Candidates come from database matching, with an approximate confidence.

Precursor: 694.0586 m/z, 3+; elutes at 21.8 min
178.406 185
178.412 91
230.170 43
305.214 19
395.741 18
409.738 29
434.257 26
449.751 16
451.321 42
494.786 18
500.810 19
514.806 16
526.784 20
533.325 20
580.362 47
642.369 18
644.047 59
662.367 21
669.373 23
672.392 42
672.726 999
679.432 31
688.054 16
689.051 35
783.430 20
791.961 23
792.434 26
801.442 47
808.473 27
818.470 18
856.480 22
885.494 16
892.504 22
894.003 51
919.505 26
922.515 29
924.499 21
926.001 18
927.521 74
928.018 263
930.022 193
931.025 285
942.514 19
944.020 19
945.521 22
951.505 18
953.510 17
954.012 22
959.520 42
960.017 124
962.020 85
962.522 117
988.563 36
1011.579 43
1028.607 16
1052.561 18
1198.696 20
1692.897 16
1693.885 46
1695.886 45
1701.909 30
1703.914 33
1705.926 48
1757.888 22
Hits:
1. (tmtpro)-EVERPLPM(ox)EVEK(tmtpro) (90%)
PTMs: a TMTpro tag on the N-terminus, oxidation on M8 and a TMTpro tag on K12 | Chemical formula: C79[13C]14H156N18[15N]4O28S | Calculated mass: 2079.1531 Da | Error: +0.4 ppm | Share of listed intensity explained: 40% | Backbone bonds with an ion: 9 of 11 | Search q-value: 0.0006 | Source protein: Hepatoma-derived growth factor (HDGF, P51858) | Location: 186-197 | Cleavage: one end was not made by the enzyme | Order not shown by the fragments: P5-L6, P7-M8
Fragment ions:
178.406 185 unassigned
178.412 91 unassigned
230.170 43 unassigned
305.214 19 cleaved tag
395.741 18 unassigned
409.738 29 b4(2+)
434.257 26 b1
449.751 16 b5-NH3(2+)
451.321 42 y1
494.786 18 y6-CH4SO(2+)
500.810 19 unassigned
514.806 16 b6(2+)
526.784 20 y6(2+)
533.325 20 b2
580.362 47 y2
642.369 18 unassigned
644.047 59 unassigned
662.367 21 b3
669.373 23 unassigned
672.392 42 unassigned
672.726 999 p-CH4SO(3+)
679.432 31 y3
688.054 16 p-H2O(3+)
689.051 35 unassigned
783.430 20 unassigned
791.961 23 unassigned
792.434 26 unassigned
801.442 47 b4-NH3
808.473 27 y4
818.470 18 b4
856.480 22 unassigned
885.494 16 unassigned
892.504 22 unassigned
894.003 51 unassigned
919.505 26 unassigned
922.515 29 unassigned
924.499 21 unassigned
926.001 18 unassigned
927.521 74 unassigned
928.018 263 unassigned
930.022 193 unassigned
931.025 285 unassigned
942.514 19 unassigned
944.020 19 unassigned
945.521 22 unassigned
951.505 18 unassigned
953.510 17 unassigned
954.012 22 unassigned
959.520 42 unassigned
960.017 124 unassigned
962.020 85 unassigned
962.522 117 unassigned
988.563 36 y6-CH4SO
1011.579 43 b6-NH3
1028.607 16 b6
1052.561 18 y6
1198.696 20 y8-CH4SO
1692.897 16 unassigned
1693.885 46 unassigned
1695.886 45 unassigned
1701.909 30 unassigned
1703.914 33 unassigned
1705.926 48 unassigned
1757.888 22 unassigned

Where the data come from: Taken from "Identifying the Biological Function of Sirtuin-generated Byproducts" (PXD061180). Derived from Homo sapiens. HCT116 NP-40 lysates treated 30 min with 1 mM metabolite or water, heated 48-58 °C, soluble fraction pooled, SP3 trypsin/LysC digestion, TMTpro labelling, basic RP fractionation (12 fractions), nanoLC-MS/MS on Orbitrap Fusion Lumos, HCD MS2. The sample: strain: HCT116; material: cell lysate; extract: soluble fraction after 48-58 °C heat gradient; multiplexed treatments: water control, O-acetyl-ADP-ribose, ADP-ribose, nicotinamide, NAD, AMP (1 mM each). The protein sample was treated with trypsin for digestion. Setup: Orbitrap Fusion Lumos, HCD.